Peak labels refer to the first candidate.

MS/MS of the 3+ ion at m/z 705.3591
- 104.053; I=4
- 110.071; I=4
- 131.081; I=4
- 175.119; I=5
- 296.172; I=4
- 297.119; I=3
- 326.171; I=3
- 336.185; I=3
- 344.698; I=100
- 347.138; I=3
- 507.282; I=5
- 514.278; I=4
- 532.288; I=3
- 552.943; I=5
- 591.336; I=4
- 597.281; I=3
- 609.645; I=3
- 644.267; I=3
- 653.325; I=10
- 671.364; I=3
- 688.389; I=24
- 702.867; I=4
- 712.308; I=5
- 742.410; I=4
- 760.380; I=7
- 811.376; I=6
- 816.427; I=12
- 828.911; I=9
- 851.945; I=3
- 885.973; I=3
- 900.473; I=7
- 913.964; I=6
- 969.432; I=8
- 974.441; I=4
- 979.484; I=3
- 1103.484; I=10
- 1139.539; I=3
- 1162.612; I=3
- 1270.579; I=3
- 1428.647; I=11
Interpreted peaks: 175.119 = y(1)+ +R; 742.410 = y(6)+; 1162.612 = y(9)+ +YKE; 816.427 = y(13)++; 851.945 = y(14)++ +A; 900.473 = y(15)++ +P; 297.119 = b(3)-H2O+
Suggested sequence: EANPAPVC(pam)VYKEPDLIER (0.35)

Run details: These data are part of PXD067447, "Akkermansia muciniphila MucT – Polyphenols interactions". organism=Akkermansia muciniphila ATCC BAA-835. Proteolytic enzyme: trypsin. Acquired on Orbitrap Exploris 480 with HCD.